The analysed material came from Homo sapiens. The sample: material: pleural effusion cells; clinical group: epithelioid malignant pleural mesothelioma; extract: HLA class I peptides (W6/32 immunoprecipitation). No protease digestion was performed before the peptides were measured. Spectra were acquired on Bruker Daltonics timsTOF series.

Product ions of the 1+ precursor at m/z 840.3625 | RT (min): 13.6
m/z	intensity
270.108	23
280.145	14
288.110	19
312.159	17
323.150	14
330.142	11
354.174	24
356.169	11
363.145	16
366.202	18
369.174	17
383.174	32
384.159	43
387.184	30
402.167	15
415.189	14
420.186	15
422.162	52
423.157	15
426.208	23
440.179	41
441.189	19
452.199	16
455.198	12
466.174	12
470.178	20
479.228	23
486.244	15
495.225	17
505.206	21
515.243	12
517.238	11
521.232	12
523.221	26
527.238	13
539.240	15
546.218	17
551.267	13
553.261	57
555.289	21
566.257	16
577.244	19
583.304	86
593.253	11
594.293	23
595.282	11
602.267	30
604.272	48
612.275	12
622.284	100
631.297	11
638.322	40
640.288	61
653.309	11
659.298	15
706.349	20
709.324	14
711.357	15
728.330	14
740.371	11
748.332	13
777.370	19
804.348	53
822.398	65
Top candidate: AESLGGSGY
Certainty: high, 99%
Mods: none
Monoisotopic mass: 839.3661 Da
From protein: Protein EFR3 homolog A (EFR3A, Q14156)
Protein positions: 666-674
Species: Homo sapiens
Order not fixed by the main ion series: A1-E2
Fragment annotation:
288.110 b3
387.184 ESLG internal
422.162 y5-H2O
440.179 y5
441.189 y5 iso1
515.243 b6
553.261 y6
602.267 b7
622.284 y7-H2O
631.297 a8
640.288 y7
659.298 b8